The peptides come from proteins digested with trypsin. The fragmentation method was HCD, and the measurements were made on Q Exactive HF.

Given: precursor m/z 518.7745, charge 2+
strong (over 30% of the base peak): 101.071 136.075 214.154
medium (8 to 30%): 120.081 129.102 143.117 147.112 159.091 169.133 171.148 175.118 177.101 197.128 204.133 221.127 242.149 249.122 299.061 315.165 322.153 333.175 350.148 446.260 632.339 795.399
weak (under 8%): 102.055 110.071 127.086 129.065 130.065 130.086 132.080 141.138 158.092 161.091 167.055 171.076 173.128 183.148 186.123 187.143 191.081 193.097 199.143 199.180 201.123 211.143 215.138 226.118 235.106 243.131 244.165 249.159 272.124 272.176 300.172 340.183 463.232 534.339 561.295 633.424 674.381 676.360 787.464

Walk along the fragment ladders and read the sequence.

For the precursor at m/z 518.7745 in charge state 2+, the neutral mass is 1035.534 Da.

The y-ion series, read from the C-terminus, with a start of 19.018 (water plus a proton):
y1 147.112: +128.094 = K
y2 204.133: +57.021 = G
y3 333.175: +129.042 = E
y4 446.260: +113.085 = L/I
y5 632.339: +186.079 = W
y6 795.399: +163.060 = Y
Last y -> MH+ (whole peptide): 241.14 = possibly L/I + Q

In the b series, reading runs from the N-terminus and begins at a proton (1.007):
b1 129.065: +128.058 = A with the terminal +57.02
b2 242.149: +113.084 = L/I

The peptide that matches is [+57.0215]-ALYWLEGK, with a calculated mass of 1035.539 Da. Note that the steps do not separate L from I.

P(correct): 0.85
Fragment assignments: 101.071 [a1+], 102.055 [E immonium], 129.065 [b1+], 129.102 [y1-H2O+], 130.086 [y1-NH3+], 136.075 [Y immonium], 147.112 [y1+], 159.091 [W immonium], 186.123 [y2-H2O+], 204.133 [y2+], 214.154 [a2+], 215.138 [internal LE-CO], 242.149 [b2+], 243.131 [internal LE], 315.165 [y3-H2O+], 322.153 [internal YW-CO], 333.175 [y3+], 350.148 [internal YW], 446.260 [y4+], 463.232 [internal LYW], 632.339 [y5+], 795.399 [y6+]